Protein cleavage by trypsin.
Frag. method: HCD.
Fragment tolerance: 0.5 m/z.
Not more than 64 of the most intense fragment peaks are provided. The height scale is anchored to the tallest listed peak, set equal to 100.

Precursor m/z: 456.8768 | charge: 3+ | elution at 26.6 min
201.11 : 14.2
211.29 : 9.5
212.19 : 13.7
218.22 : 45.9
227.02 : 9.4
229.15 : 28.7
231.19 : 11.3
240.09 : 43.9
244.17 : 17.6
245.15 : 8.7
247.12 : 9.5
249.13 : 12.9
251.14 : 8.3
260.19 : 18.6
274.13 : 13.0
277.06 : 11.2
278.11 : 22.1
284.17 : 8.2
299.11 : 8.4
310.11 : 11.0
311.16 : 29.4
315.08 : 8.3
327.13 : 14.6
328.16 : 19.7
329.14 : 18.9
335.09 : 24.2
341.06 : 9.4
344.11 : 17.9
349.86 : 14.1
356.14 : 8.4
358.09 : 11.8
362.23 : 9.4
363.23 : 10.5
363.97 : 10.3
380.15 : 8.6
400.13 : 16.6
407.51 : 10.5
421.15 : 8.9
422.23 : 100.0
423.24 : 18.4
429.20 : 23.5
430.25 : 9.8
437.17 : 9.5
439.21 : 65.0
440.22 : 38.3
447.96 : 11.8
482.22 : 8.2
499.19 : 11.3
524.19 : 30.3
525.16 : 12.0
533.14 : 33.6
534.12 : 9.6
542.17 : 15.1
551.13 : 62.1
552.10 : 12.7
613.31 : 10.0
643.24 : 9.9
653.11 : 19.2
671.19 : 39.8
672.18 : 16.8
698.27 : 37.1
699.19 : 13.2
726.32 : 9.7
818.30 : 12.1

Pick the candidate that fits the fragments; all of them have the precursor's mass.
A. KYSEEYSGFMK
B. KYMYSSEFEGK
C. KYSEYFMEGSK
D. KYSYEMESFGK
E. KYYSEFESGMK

Select E (KYYSEFESGMK). Count of matched b and y ions: 2 for A, 2 for B, 5 for C, 5 for D and 10 for E.

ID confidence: 99%
Assigned peaks: [(278.11, "y2"), (335.09, "y3"), (422.23, "y4"), (551.13, "y5"), (698.27, "y6"), (349.86, "y6++"), (542.17, "b4"), (671.19, "b5"), (818.30, "b6"), (274.13, "b2-H2O"), (437.17, "b3-H2O"), (524.19, "b4-H2O"), (423.24, "y4 isotope"), (552.10, "y5 isotope"), (672.18, "b5 isotope"), (699.19, "y6 isotope")]